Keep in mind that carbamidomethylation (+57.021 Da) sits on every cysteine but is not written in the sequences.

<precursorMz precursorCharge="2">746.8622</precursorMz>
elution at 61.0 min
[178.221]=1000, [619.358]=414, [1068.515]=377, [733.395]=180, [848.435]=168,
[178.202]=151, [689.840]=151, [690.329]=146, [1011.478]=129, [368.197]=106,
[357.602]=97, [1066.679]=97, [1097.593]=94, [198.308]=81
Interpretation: [Gln->pyro-Glu]-QAK[GG]GYDNPSFLR
Certainty: 90%
Modified residues: cyclisation to pyroglutamate on the N-terminus and a diglycine remnant of ubiquitin on K3
Molecular formula: C66H97N19O21
Matched intensity: 40%
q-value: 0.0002
Protein match: Palmitoyltransferase ZDHHC17 (ZDHHC17, Q8IUH5)
Protein positions: 282-293
Organism: Homo sapiens
What each peak is: 619.358 is y(5)+, 1068.515 is y(9)+, 733.395 is y(6)+, 848.435 is y(7)+, 1011.478 is y(8)+

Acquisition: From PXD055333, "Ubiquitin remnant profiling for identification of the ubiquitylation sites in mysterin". In terms of species, the sample is from Homo sapiens. Sample conditions: strain: HEK293T; material: cells; genotype: mysterin RING finger mutant (H4014N) overexpression; extract: K-ε-GG ubiquitin remnant peptide enrichment. enzyme=trypsin. Data were collected with HCD fragmentation on Orbitrap Fusion Lumos.